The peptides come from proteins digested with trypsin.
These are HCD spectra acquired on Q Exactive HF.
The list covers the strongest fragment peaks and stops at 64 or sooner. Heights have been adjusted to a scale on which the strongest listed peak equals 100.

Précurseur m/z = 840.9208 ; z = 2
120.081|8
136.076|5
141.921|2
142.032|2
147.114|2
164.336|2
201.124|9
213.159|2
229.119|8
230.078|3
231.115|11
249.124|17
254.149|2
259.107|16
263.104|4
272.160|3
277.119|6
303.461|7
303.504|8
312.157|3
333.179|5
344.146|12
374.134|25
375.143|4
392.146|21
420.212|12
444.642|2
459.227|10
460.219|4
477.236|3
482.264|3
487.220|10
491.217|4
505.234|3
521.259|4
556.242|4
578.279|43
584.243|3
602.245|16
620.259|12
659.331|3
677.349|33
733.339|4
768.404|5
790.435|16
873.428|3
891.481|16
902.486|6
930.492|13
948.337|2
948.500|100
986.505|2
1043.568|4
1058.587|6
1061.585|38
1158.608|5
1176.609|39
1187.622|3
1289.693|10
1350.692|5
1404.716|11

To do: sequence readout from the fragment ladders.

Precursor m/z 840.9208 at 2+ works out to 1679.827 Da neutral mass.

y series (read from the C-terminus; start 19.018, water plus a proton):
y1 147.114: +128.096 = K
y? 333.179: +186.065 = tentatively W, or A + D, or E + G, order unknown
y? 420.212: +87.033 = S
y? 521.259: +101.047 = T
y? 578.279: +57.020 = G
y? 677.349: +99.070 = V
y? 790.435: +113.086 = L/I
y? 891.481: +101.046 = T
y? 948.500: +57.019 = G
y? 1061.585: +113.085 = L/I
y? 1176.609: +115.024 = D
y? 1289.693: +113.084 = L/I
y? 1404.716: +115.023 = D
Final y -> MH+: 276.12 = tentatively E + F, order unknown

b ions in order from the N-terminus, measured from a proton (1.007):
b2 277.119: +276.112 = tentatively E + F, order unknown
b3 392.146: +115.027 = D
b4 505.234: +113.088 = L/I
b5 620.259: +115.025 = D
b6 733.339: +113.080 = L/I

That gives <276.112>DLDLGTLVGTS<186.065>K; these steps do not settle the rest. Leu and Ile weigh the same, so both are written L.

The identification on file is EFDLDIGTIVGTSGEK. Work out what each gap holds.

Gap 276.112 -> EF (276.111)
Gap 186.065 -> GE (186.064)
The whole peptide comes to 1679.825 Da, against 1679.827 measured.

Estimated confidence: 0.99
What each peak is: 147.114 is y1, 333.179 is y3, 420.212 is y4, 521.259 is y5, 578.279 is y6, 677.349 is y7, 790.435 is y8, 891.481 is y9, 948.500 is y10, 1061.585 is y11, 1176.609 is y12, 1289.693 is y13, 1404.716 is y14, 277.119 is b2, 392.146 is b3, 505.234 is b4, 620.259 is b5, 733.339 is b6, 659.331 is y7-H2O, 930.492 is y10-H2O, 1043.568 is y11-H2O, 1158.608 is y12-H2O, 259.107 is b2-H2O, 374.134 is b3-H2O, 487.220 is b4-H2O, 602.245 is b5-H2O, 249.124 is a2, 477.236 is a4, 201.124 is DL-CO internal, 213.159 is IV internal, 229.119 is DL internal, 254.149 is IGT-H2O internal, 263.104 is FD internal, 272.160 is IGT internal, 344.146 is DLD internal, 491.217 is FDLD internal, 120.081 is imm(F)